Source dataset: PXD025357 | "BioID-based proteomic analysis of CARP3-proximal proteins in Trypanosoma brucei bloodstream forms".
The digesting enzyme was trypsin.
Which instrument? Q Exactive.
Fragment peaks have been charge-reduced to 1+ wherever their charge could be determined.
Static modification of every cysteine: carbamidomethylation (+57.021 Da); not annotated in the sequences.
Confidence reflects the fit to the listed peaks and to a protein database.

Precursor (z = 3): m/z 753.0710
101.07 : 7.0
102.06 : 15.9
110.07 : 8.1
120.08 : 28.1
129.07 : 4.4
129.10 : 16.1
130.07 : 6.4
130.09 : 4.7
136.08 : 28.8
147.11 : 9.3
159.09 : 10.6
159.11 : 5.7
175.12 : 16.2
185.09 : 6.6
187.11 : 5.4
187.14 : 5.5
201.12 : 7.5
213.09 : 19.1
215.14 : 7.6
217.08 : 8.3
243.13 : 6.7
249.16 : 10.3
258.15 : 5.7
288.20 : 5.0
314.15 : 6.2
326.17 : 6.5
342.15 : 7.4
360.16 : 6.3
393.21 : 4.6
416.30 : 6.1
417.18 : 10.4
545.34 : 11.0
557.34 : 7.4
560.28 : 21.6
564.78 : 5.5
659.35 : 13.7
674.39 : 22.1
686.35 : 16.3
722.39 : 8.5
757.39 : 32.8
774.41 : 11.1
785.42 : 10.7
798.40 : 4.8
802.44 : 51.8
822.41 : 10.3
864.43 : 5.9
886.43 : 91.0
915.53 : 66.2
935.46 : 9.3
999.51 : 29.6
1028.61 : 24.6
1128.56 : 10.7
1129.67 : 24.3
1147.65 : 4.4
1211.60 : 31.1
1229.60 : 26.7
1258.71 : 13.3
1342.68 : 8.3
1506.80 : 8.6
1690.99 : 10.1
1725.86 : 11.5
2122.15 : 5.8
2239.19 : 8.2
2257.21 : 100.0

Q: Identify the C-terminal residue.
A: R = arginine.

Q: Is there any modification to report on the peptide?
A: No, nothing to report.

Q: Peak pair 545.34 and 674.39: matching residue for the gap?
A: Gap 129.05: glutamate (E), residue mass 129.04.

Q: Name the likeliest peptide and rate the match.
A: RLDETAAELETLLQEEKLR
Confidence: 99%
Not ruled out: none in contention

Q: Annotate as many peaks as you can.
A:
175.12	y1
288.20	y2
416.30	y3
545.34	y4
674.39	y5
802.44	y6
915.53	y7
1028.61	y8
1129.67	y9
1258.71	y10
686.35	b6
757.39	b7
886.43	b8
999.51	b9
1128.56	b10
564.78	b10^2+
1229.60	b11
1342.68	b12
785.42	y6-NH3
393.21	y6-NH3^2+
1211.60	b11-H2O
2257.21	precursor
187.14	internal-TL-CO
215.14	internal-TL
243.13	internal-EL
258.15	internal-EK
101.07	immonium Q
102.06	immonium E